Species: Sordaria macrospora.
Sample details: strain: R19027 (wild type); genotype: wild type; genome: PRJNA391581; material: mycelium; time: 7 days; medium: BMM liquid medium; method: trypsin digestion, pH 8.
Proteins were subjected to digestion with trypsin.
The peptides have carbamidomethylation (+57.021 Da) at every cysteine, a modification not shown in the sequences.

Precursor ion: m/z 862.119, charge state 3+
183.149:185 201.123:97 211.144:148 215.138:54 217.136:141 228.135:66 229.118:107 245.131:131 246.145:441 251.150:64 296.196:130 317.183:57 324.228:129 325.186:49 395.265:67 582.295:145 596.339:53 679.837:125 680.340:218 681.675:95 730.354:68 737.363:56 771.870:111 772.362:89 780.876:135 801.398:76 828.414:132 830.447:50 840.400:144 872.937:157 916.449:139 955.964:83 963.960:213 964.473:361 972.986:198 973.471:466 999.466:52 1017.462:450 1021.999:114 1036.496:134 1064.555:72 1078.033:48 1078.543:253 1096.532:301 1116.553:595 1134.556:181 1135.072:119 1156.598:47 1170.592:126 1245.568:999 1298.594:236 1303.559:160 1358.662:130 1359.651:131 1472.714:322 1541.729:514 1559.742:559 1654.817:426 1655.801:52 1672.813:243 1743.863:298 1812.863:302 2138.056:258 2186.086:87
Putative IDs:
* HLNIHDASEVELNSIASNPLLAVQ [high, 99%]
PTMs: none
Elemental formula: C112H182N32O38
Calculated mass: 2583.3293 Da
Backbone bonds with an ion: 15 of 23
Organism: Sordaria macrospora
Precursor neutral mass: 2583.335 Da
Explained peaks:
183.149 185 internal PL-CO
201.123 97 internal SI
211.144 148 internal PL
215.138 54 none
217.136 141 none
228.135 66 y2-H2O
229.118 107 y2-NH3
245.131 131 none
246.145 441 y2
251.150 64 b2
296.196 130 none
317.183 57 y3
324.228 129 internal PLL
325.186 49 internal NPL
395.265 67 internal PLLA
582.295 145 none
596.339 53 none
679.837 125 b12²⁺
680.340 218 none
681.675 95 none
730.354 68 b6
737.363 56 none
771.870 111 b14-NH3²⁺
772.362 89 none
780.876 135 none
801.398 76 b7
828.414 132 b15-NH3²⁺
830.447 50 none
840.400 144 none
872.937 157 none
916.449 139 none
955.964 83 none
963.960 213 b18-H2O²⁺
964.473 361 b18-NH3²⁺
972.986 198 b18²⁺
973.471 466 none
999.466 52 b9-H2O
1017.462 450 b9
1021.999 114 none
1036.496 134 none
1064.555 72 none
1078.033 48 b20²⁺
1078.543 253 none
1096.532 301 none
1116.553 595 b10
1134.556 181 none
1135.072 119 none
1156.598 47 none
1170.592 126 none
1245.568 999 b11
1298.594 236 none
1303.559 160 none
1358.662 130 b12
1359.651 131 none
1472.714 322 b13
1541.729 514 b14-H2O
1559.742 559 b14
1654.817 426 b15-H2O
1655.801 52 b15-NH3
1672.813 243 b15
1743.863 298 b16
1812.863 302 b17-H2O
2138.056 258 b20-NH3
2186.086 87 none